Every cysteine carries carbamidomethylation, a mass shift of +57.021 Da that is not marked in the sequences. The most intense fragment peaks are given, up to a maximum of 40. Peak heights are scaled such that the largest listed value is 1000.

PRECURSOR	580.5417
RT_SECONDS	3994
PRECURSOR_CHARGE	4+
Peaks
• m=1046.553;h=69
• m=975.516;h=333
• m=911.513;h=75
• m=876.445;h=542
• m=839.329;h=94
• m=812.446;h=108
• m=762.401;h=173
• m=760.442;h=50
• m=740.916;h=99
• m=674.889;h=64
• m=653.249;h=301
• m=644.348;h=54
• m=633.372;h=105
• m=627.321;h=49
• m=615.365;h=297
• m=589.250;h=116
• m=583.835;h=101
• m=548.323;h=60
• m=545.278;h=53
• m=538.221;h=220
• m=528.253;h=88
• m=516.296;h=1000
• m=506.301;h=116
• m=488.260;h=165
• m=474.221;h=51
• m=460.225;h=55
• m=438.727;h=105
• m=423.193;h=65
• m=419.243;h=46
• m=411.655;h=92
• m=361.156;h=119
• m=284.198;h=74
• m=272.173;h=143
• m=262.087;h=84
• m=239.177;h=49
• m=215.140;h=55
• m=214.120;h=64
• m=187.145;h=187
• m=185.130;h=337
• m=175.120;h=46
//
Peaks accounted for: 423.193: y3 | 538.221: y4 | 653.249: y5 | 839.329: y6 | 215.140: b2 | 506.301: b4 | 633.372: b11(2+) | 740.916: b13(2+) | 474.221: y4-64 | 589.250: y5-64 | 411.655: y6-17(2+) | 674.889: b12-18(2+) | 187.145: a2 | 284.198: internal GII
Rank 1: TLKYPIEHGIITNWDDM(+15.99)EK
How sure: 90%
Modified residues: oxidation on M17
Formula: C104H159N25O33S
Monoisotopic mass: 2318.1253 Da
Matched intensity: 28%
Cleavages seen: 7 of 18
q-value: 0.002

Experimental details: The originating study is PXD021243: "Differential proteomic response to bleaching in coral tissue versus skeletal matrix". Recorded for this sample: organism: Montipora capitata; material: skeletal matrix; treatment: non-bleached. Cleavage enzyme: trypsin. Tandem mass spectra were obtained on Q Exactive by means of HCD fragmentation.